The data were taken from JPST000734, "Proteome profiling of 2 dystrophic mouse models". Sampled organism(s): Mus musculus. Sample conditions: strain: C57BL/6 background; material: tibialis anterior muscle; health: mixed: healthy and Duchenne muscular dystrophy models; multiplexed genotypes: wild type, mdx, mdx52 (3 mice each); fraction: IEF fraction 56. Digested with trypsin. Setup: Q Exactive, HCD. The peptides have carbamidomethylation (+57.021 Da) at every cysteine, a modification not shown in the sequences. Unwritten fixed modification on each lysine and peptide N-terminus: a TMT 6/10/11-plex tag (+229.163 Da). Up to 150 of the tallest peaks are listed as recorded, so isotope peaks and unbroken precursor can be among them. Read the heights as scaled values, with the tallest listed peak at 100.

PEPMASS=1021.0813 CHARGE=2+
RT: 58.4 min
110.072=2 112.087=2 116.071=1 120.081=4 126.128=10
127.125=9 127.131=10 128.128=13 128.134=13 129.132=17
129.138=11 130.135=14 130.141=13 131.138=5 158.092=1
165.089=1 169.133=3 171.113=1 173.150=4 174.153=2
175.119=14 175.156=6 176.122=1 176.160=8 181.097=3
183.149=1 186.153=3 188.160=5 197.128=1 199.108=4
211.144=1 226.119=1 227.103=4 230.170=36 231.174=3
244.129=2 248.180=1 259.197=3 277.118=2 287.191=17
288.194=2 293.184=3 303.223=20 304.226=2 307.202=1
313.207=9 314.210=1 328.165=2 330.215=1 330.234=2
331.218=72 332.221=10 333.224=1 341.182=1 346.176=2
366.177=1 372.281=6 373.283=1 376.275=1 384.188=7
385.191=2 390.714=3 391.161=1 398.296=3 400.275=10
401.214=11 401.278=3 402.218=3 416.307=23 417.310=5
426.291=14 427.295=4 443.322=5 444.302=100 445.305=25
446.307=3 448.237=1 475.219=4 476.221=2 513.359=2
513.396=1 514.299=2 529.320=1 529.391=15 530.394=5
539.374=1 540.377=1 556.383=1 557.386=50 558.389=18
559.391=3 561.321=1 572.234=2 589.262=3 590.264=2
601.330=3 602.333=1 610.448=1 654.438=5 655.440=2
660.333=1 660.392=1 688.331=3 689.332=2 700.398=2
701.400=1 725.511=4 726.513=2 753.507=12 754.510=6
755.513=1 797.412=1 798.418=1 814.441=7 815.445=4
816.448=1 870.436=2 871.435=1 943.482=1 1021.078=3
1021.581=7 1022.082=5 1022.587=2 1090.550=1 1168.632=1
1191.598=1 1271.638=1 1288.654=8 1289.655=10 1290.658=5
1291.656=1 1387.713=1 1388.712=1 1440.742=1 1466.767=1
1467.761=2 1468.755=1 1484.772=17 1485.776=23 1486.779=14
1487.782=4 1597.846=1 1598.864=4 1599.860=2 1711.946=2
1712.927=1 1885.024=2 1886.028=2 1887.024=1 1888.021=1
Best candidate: TLLPVPTFENVSIPER (0.99)
Chemical formula: C91[13C]4H154N21[15N]O27
Calculated mass: 2040.1458 Da
Protein match: Large ribosomal subunit protein uL16m (Mrpl16, Q99N93)
Location: 32-47
Measured neutral mass: 2040.148 Da
Matched peaks: 112.087 R-17 immonium, 120.081 F immonium, 126.128 reporter ion, 127.125 reporter ion, 127.131 reporter ion, 128.128 reporter ion, 128.134 reporter ion, 129.132 reporter ion, 129.138 reporter ion, 130.135 reporter ion, 130.141 reporter ion, 131.138 reporter ion, 158.092 y1-17, 169.133 internal PV-28, 171.113 internal PT-28, 175.119 y1, 176.122 y1 13C, 181.097 internal PT-18, 183.149 internal LP-28, 197.128 internal PV, 199.108 internal PT, 211.144 internal LP, 227.103 internal PE, 230.170 cleaved tag, 231.174 cleaved tag 13C, 277.118 internal FE, 303.223 a1, 304.226 a1 13C, 328.165 internal PTF-18, 331.218 b1, 332.221 b1 13C, 333.224 b1 13C2, 346.176 internal PTF, 384.188 y3-17, 385.191 y3-17 13C, 391.161 internal FEN, 401.214 y3, 402.218 y3 13C, 416.307 a2, 417.310 a2 13C, 426.291 b2-18, 427.295 b2-18 13C, 444.302 b2, 445.305 b2 13C, 446.307 b2 13C2, 475.219 internal PTFE, 476.221 internal PTFE 13C, 514.299 y4, 529.391 a3, 530.394 a3 13C, 539.374 b3-18, 540.377 b3-18 13C, 557.386 b3, 558.389 b3 13C, 559.391 b3 13C2, 589.262 internal PTFEN, 590.264 internal PTFEN 13C, 601.330 y5, 602.333 y5 13C, 654.438 b4, 655.440 b4 13C, 688.331 internal PTFENV, 689.332 internal PTFENV 13C, 700.398 y6, 701.400 y6 13C, 725.511 a5, 726.513 a5 13C, 753.507 b5, 754.510 b5 13C, 755.513 b5 13C2, 797.412 y7-17, 814.441 y7, 815.445 y7 13C, 816.448 y7 13C2, 943.482 y8, 1021.078 prec^2+, 1021.581 prec^2+ 13C, 1022.082 prec^2+ 13C2, 1022.587 prec^2+ 13C3, 1090.550 y9, 1191.598 y10, 1288.654 y11, 1289.655 y11 13C, 1290.658 y11 13C2, 1291.656 y11 13C3, 1387.713 y12, 1388.712 y12 13C, 1466.767 y13-18, 1467.761 y13-18 13C, 1468.755 y13-18 13C2, 1484.772 y13, 1485.776 y13 13C, 1486.779 y13 13C2, 1487.782 y13 13C3, 1597.846 y14